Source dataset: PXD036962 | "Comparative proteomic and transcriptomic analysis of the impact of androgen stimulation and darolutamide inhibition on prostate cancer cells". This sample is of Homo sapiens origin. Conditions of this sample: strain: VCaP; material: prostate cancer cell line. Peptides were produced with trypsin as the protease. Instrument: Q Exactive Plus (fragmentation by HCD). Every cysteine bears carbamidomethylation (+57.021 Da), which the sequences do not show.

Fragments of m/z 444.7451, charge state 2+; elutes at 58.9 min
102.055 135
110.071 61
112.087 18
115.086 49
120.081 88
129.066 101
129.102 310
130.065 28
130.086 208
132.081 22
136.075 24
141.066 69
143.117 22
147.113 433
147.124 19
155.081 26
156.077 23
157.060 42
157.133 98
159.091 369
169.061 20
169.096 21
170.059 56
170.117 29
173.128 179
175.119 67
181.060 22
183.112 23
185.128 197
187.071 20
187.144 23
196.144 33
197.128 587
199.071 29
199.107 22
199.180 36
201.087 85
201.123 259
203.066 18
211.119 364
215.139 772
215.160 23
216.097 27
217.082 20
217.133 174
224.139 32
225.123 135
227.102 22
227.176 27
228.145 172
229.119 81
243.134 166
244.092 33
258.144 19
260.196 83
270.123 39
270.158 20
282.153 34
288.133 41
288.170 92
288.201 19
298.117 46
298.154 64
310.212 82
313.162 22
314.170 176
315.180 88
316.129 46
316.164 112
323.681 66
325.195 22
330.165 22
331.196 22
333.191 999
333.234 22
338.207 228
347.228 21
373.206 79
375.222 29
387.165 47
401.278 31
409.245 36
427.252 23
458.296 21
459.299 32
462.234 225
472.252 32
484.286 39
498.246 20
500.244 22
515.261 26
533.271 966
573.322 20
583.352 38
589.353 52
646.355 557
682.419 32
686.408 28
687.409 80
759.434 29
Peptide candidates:
1. ELLAEWK, 99%
Chemical formula: C42H65N9O12
Calculated mass: 887.4753 Da
Precursor error: +0.4 ppm
Matched intensity: 62%
Bonds covered: 6 of 6
Order taken from the database: none
Explained peaks: a1 = 102.055, y1-18 = 129.102, y1-17 = 130.086, y1 = 147.113, int. LA-28 = 157.133, imm(W) = 159.091, int. LA = 185.128, int. LL-28 = 199.180, int. AE = 201.087, a2 = 215.139, b2-18 = 225.123, int. LL = 227.176, b2 = 243.134, int. EW-28 = 288.133, int. EW-18 = 298.117, int. LAE = 314.170, y2-18 = 315.180, int. EW = 316.129, y2-17 = 316.164, y5^2 = 323.681, y2 = 333.191, b3-18 = 338.207, int. AEW = 387.165, b4-18 = 409.245, b4 = 427.252, y3 = 462.234, y4-18 = 515.261, y4 = 533.271, y5 = 646.355, y6 = 759.434